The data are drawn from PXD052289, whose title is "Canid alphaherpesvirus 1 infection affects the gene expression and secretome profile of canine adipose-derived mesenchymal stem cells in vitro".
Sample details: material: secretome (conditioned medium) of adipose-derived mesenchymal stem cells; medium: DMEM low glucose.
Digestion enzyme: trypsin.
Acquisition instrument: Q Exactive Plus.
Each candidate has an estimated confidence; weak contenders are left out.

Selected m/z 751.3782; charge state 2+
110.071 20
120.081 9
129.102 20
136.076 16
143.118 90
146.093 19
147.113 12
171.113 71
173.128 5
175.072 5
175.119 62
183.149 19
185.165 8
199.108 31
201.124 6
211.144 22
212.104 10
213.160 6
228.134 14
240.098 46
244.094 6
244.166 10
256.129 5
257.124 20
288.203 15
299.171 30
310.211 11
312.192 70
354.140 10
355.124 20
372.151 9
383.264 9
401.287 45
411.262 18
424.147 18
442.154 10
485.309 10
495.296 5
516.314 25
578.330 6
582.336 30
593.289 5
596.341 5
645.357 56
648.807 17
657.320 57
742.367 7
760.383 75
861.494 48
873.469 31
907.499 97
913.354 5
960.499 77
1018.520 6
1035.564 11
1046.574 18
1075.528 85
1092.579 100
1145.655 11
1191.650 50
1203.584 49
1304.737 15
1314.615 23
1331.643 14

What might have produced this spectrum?
AVQQDSLDEDLIR
Reliability: almost certain
Other possibilities: -

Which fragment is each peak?
143.118 -> a2; 171.113 -> b2; 173.128 -> int. SL-CO; 175.119 -> y1; 201.124 -> int. SL; 228.134 -> int. VQ; 244.094 -> int. QD; 257.124 -> int. QQ; 288.203 -> y2; 299.171 -> b3; 372.151 -> int. QQD; 401.287 -> y3; 516.314 -> y4; 593.289 -> y10-H2O(2+); 645.357 -> y5; 657.320 -> y11-H2O(2+); 742.367 -> b7; 760.383 -> y6; 873.469 -> y7; 960.499 -> y8; 1075.528 -> y9; 1203.584 -> y10; 1314.615 -> y11-NH3; 1331.643 -> y11

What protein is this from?
Ubiquitin-like modifier-activating enzyme 1 (UBA1, A0A8I3Q2T9), residues 332 to 344 (not unique: other genes encoding it, 1).

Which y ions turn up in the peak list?
y1, y2, y3, y4, y5, y6, y7, y8, y9, y10 and y11.

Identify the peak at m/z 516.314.
The peak at m/z 516.314 belongs to y4, i.e. the last 4 residues (DLIR), charge 1+.

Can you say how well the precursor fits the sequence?
Theory gives m/z 751.3783; the error is then -0.1 ppm.